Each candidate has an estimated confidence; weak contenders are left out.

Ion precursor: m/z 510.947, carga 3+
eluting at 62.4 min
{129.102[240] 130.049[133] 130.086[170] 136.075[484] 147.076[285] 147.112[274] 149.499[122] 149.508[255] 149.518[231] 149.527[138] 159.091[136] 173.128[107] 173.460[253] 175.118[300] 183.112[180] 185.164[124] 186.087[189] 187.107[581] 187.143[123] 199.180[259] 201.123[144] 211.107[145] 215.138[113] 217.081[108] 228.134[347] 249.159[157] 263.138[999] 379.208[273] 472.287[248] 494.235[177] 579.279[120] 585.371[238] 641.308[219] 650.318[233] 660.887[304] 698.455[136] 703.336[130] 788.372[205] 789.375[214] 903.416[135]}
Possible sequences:
#1 QDVNFTQLITPVR (prob. 0.90)
Measured neutral mass: 1529.819 Da
Fragment matches: y4-NH3^2+ at 228.13, y1 at 175.12, y4 at 472.29, y5 at 585.37, y6 at 698.46

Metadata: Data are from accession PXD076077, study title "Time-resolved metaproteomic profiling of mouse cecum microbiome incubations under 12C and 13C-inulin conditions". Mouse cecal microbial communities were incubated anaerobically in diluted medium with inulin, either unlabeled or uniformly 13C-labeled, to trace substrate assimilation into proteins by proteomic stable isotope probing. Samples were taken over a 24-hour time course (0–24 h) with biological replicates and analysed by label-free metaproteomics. Peptides were generated by digestion with trypsin. Instrument = Orbitrap Fusion; fragmentation = HCD.